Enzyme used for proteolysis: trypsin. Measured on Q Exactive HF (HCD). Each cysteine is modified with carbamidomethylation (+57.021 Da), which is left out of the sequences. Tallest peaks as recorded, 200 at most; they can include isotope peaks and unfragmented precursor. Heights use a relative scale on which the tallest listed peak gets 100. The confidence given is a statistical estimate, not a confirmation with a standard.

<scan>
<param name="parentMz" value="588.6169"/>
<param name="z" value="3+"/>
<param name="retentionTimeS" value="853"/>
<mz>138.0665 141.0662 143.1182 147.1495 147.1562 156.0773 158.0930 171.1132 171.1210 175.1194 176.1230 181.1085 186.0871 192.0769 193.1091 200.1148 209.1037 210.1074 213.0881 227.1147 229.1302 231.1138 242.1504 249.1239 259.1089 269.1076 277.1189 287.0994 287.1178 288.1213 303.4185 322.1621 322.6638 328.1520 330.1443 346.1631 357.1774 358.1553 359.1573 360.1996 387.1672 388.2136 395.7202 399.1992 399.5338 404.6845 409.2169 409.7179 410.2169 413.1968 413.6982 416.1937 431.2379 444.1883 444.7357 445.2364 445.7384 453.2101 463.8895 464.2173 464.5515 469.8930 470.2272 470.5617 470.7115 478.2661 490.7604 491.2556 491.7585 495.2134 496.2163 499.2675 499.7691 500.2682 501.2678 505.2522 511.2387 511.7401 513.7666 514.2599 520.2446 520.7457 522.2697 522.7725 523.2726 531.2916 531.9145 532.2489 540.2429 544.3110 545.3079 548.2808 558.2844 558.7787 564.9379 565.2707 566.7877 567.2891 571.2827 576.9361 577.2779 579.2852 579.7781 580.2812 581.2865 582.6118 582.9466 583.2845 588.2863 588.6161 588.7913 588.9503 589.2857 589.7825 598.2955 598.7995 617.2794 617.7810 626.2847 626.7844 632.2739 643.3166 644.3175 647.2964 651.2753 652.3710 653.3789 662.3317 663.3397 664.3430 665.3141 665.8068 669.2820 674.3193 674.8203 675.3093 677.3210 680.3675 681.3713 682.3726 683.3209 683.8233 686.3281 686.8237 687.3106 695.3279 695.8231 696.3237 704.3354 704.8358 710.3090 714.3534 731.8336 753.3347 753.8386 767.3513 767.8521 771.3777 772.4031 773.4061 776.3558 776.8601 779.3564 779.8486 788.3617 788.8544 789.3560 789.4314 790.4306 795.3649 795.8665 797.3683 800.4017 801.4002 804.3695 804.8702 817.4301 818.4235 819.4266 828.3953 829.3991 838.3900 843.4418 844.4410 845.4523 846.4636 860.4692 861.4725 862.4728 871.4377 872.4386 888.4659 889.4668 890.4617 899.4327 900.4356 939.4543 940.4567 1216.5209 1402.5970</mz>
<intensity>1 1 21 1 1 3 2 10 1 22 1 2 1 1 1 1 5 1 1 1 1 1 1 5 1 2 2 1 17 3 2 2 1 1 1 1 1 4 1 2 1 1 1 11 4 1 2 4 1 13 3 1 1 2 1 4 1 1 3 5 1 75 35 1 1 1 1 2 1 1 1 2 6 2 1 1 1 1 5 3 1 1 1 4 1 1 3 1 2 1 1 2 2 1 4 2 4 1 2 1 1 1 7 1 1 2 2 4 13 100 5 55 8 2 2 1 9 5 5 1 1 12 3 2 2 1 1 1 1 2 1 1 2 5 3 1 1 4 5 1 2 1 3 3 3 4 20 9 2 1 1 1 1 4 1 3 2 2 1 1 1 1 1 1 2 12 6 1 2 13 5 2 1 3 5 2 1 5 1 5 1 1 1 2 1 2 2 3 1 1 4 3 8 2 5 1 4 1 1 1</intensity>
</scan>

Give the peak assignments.
175.1194 is y1 +R, 453.2101 is y3 +YD, 540.2429 is y4 +S, 669.2820 is y5 +E, 413.1968 is y6++ +R, 470.7115 is y7++ +D, 520.2446 is y8++ +V, 598.2955 is y9++ +R, 704.3354 is y11++ +PD, 797.3683 is y13++ +AD, 531.9145 is y13+++, 564.9379 is y14+++ +V, 171.1132 is b2 +AV, 242.1504 is b3 +A, 357.1774 is b4 +D, 939.4543 is b9, 548.2808 is b10++ +R, 795.3649 is b14++, 158.0930 is y1-NH3, 651.2753 is y5-H2O, 404.6845 is y6-NH3++, 511.2387 is y8-H2O++, 647.2964 is y10-NH3++, 695.3279 is y11-H2O++, 695.8231 is y11-NH3++, 753.3347 is y12-NH3++, 788.3617 is y13-H2O++, 788.8544 is y13-NH3++, 838.3900 is y14-NH3++, 143.1182 is a2, 582.6118 is p-H2O+++, 588.6161 is p+++, 583.2845 is internal-PDRVD, 176.1230 is y1 isotope, 413.6982 is y6++ isotope, 511.7401 is y8-H2O++ isotope, 520.7457 is y8++ isotope, 532.2489 is y13+++ isotope, 565.2707 is y14+++ isotope, 582.9466 is p-H2O+++ isotope, 588.9503 is p+++ isotope, 589.2857 is p+++ 2nd isotope, 598.7995 is y9++ isotope, 696.3237 is y11-NH3++ isotope, 704.8358 is y11++ isotope, 753.8386 is y12-NH3++ isotope, 789.3560 is y13-NH3++ isotope, 795.8665 is b14++ isotope, 940.4567 is b9 isotope

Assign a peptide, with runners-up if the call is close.
AVADPDRVDRESYDR - 99%